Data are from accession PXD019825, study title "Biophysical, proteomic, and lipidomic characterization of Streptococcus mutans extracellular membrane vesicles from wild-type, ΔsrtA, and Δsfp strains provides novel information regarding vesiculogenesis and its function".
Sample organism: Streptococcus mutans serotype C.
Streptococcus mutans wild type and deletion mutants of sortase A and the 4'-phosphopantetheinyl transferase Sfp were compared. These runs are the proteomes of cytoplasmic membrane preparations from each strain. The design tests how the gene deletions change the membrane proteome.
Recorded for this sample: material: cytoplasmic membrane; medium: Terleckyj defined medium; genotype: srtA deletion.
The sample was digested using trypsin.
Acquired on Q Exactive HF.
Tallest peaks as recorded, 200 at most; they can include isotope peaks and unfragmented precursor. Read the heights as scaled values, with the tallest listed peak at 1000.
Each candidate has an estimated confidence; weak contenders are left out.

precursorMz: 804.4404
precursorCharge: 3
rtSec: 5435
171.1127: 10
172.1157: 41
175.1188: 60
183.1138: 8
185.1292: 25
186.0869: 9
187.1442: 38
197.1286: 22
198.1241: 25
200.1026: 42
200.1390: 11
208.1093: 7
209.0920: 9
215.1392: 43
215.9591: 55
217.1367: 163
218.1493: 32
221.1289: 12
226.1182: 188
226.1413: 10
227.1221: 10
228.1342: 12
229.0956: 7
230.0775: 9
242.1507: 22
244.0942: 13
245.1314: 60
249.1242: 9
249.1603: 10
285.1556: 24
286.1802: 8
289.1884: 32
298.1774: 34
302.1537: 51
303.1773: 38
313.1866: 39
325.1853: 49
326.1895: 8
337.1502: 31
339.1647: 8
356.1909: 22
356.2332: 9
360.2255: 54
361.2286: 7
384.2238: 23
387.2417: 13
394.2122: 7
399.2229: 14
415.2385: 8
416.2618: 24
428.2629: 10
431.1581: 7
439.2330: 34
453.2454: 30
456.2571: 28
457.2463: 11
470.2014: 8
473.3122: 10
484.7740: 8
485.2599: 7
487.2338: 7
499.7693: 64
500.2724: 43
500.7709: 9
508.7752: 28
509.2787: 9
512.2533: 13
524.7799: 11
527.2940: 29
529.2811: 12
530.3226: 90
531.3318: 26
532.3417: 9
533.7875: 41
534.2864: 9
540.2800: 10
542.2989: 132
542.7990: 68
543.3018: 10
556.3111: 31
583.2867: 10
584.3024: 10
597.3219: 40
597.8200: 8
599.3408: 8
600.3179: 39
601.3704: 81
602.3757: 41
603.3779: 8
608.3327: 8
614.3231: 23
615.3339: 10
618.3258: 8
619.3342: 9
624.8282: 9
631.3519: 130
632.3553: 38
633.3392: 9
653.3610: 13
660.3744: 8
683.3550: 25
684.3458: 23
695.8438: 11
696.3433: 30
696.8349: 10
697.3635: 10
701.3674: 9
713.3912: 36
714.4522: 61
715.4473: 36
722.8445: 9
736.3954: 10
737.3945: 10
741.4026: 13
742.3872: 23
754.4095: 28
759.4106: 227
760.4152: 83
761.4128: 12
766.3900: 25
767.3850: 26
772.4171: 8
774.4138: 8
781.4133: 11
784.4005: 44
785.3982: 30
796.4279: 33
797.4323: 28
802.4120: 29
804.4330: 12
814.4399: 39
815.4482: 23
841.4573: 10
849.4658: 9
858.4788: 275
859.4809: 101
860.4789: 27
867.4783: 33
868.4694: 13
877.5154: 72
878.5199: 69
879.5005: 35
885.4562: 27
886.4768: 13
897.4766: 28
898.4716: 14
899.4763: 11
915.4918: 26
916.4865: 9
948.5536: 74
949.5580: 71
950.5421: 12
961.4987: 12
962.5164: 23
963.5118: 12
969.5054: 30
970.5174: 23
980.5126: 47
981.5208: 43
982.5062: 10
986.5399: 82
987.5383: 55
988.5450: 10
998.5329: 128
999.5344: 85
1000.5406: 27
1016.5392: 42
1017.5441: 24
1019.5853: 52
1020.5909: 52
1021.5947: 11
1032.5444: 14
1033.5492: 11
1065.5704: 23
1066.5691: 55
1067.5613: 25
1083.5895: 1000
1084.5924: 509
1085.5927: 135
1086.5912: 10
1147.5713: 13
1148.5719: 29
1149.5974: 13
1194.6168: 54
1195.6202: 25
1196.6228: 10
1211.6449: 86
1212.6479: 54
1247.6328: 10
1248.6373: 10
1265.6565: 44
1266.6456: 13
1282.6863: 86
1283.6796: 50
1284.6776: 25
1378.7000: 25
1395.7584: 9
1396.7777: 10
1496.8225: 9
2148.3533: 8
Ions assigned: {"171.1127": "internal IG", "175.1188": "y1", "185.1292": "internal IA", "186.0869": "internal NA", "187.1442": "internal TL-CO", "197.1286": "internal TL-H2O", "198.1241": "internal QP-CO", "200.1026": "internal AQ", "200.1390": "internal LN-CO", "215.1392": "internal TL", "217.1367": "a2", "226.1182": "internal QP", "227.1221": "internal QP iso1", "228.1342": "internal LN", "242.1507": "internal IQ", "245.1314": "b2", "285.1556": "internal GLN", "302.1537": "b3", "303.1773": "y2", "313.1866": "internal IAQ", "325.1853": "internal PQV", "326.1895": "internal PQV iso1", "356.1909": "internal QVQ", "387.2417": "a4", "415.2385": "b4", "416.2618": "y3", "453.2454": "internal QPQV", "485.2599": "y8-NH3^2+", "512.2533": "b5-NH3", "529.2811": "b5", "533.7875": "y9-NH3^2+", "534.2864": "y9-NH3^2+ iso1", "542.2989": "y9^2+", "542.7990": "y9^2+ iso1", "543.3018": "y9^2+ iso2", "583.2867": "b6-NH3", "597.3219": "y10-H2O^2+", "597.8200": "y10-H2O^2+ iso1", "600.3179": "b6", "614.3231": "y5-NH3", "631.3519": "y5", "632.3553": "y5 iso1", "633.3392": "y11-NH3^2+", "683.3550": "b7-H2O", "701.3674": "b7", "741.4026": "y6-H2O", "742.3872": "y6-NH3", "759.4106": "y6", "760.4152": "y6 iso1", "761.4128": "y6 iso2", "774.4138": "a8", "784.4005": "b8-H2O", "785.3982": "b8-H2O iso1", "802.4120": "b8", "841.4573": "y7-NH3", "858.4788": "y7", "859.4809": "y7 iso1", "860.4789": "y7 iso2", "915.4918": "b9", "969.5054": "y8-NH3", "970.5174": "y8-NH3 iso1", "986.5399": "y8", "987.5383": "y8 iso1", "988.5450": "a10", "998.5329": "b10-H2O", "999.5344": "b10-H2O iso1", "1000.5406": "b10-H2O iso2", "1016.5392": "b10", "1017.5441": "b10 iso1", "1065.5704": "y9-H2O", "1066.5691": "y9-NH3", "1083.5895": "y9", "1084.5924": "y9 iso1", "1085.5927": "y9 iso2", "1086.5912": "y9 iso3", "1194.6168": "y10-NH3", "1195.6202": "y10-NH3 iso1", "1196.6228": "y10-NH3 iso2", "1211.6449": "y10", "1212.6479": "y10 iso1", "1265.6565": "y11-NH3", "1282.6863": "y11", "1283.6796": "y11 iso1", "1284.6776": "y11 iso2", "1395.7584": "y12", "1496.8225": "y13"}
Peptide: MIGLNATTLTIAQPQVQTNIQR
Reliability: secure, 99%
Modifications: none
Elemental formula: C103H179N31O33S
Theoretical neutral mass: 2410.3002 Da
Precursor mass error: -0.4 ppm
Share of listed intensity explained: 67%
Residues whose order the peaks leave open: M1-I2, T18-N19
Probable co-eluting peptide: KNNVASVTFADNEAAYLAGIAAAK, 3+, precursor 803.75. Ions: y2 218.1493, y3 289.1884, y4 360.2255, b4 456.2571, b5 527.2940, y7 601.3704, b7 713.3912, y8 714.4522, b8 814.4399, y9 877.5154, y10 948.5536, y11 1019.5853, b10 1032.5444, b11 1147.5713